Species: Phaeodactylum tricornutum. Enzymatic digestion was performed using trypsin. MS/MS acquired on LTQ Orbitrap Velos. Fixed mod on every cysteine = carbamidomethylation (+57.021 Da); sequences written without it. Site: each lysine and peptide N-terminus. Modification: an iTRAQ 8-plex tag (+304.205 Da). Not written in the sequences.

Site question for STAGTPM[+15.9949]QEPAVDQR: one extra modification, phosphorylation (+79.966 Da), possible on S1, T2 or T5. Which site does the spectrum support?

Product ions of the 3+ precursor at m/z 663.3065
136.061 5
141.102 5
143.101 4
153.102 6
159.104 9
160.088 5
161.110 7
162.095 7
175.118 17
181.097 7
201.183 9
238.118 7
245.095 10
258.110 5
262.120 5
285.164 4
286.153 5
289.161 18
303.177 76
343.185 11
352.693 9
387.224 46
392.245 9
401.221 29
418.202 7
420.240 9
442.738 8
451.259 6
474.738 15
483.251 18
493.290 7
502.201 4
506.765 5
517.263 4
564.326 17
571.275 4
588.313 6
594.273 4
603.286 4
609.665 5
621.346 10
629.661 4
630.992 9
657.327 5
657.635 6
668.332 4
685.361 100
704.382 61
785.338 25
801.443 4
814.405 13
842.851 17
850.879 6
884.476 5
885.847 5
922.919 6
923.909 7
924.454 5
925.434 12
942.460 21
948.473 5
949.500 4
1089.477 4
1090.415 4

T5 is the modified position, so the peptide reads STAGT[+79.9663]PM[+15.9949]QEPAVDQR. The ion evidence from b2 at 493.290, b3 at 564.326 and b4 at 621.346 matches a modified T5 and not a modification on T2. The ion evidence from b1 at 392.245, b3 at 564.326 and b4 at 621.346 matches a modified T5 and not a modification on S1.

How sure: firm
Peaks accounted for: 175.118 -> y1, 245.095 -> internal-PM[+15.9949], 285.164 -> y2-H2O, 286.153 -> y2-NH3, 303.177 -> y2, 343.185 -> y6++, 392.245 -> b1, 418.202 -> y3, 493.290 -> b2, 517.263 -> y4, 564.326 -> b3, 571.275 -> y5-NH3, 588.313 -> y5, 621.346 -> b4, 657.635 -> parent-NH3+++, 668.332 -> y6-NH3, 685.361 -> y6, 704.382 -> b5-H3PO4, 801.443 -> b6-H3PO4, 814.405 -> y7, 924.454 -> y8-H2O, 925.434 -> y8-NH3, 942.460 -> y8, 948.473 -> b7-H3PO4